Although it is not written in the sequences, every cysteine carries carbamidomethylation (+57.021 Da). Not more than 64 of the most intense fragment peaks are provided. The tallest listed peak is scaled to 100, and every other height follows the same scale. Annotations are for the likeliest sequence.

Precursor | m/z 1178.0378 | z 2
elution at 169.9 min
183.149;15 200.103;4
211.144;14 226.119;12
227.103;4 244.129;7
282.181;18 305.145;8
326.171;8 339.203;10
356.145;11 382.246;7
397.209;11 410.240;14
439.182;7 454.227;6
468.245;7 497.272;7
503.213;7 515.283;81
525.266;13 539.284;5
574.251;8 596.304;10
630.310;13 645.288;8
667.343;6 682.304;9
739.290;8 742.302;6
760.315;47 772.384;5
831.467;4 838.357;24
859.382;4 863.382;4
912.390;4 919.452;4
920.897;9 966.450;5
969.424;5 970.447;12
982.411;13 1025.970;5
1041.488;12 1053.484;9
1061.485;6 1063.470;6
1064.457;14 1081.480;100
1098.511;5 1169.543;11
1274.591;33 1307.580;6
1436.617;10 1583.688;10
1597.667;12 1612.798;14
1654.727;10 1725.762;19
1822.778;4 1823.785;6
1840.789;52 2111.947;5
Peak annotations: 183.149 is int PL-CO; 200.103 is int AGA; 211.144 is int PL; 226.119 is b2-H2O; 227.103 is b2-NH3; 244.129 is b2; 282.181 is int PLA; 305.145 is y4; 326.171 is int EVP; 339.203 is int PLAG; 356.145 is int PEE; 397.209 is int ADPL; 410.240 is int PLAGA; 439.182 is int PPED; 497.272 is y6-H2O; 503.213 is int PEEF; 515.283 is y6; 574.251 is int PEEFA; 630.310 is y7; 645.288 is b12-H2O²⁺; 682.304 is b6; 772.384 is y9; 863.382 is b16²⁺; 912.390 is b17-NH3²⁺; 919.452 is y10; 920.897 is b17²⁺; 969.424 is b18²⁺; 982.411 is b9; 1025.970 is b19²⁺; 1053.484 is a10; 1061.485 is b20²⁺; 1063.470 is b10-H2O; 1064.457 is b10-NH3; 1081.480 is b10; 1274.591 is y13; 1307.580 is b12; 1436.617 is b13; 1583.688 is b14; 1654.727 is b15; 1725.762 is b16; 1822.778 is b17-H2O; 1823.785 is b17-H2O+i; 1840.789 is b17; 2111.947 is y21
Putative IDs: {"DKPPEDGNEVPEEFAADPLAGAS": "99%"}
Calculated mass: 2354.0550 Da | Mass error: +2.6 ppm | Bond coverage: 13 of 22 | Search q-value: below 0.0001 | Observed mass: 2354.061 Da | Order not fixed by the main ion series: D1-K2, P3-D6, G7-E9, P11-E12, G21-S23

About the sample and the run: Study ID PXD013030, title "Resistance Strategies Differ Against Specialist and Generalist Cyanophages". Conditions of this sample: organism: Synechococcus; treatment: cyanophage infection. Peptides were generated by digestion with trypsin. Recorded with HCD fragmentation (instrument: Q Exactive).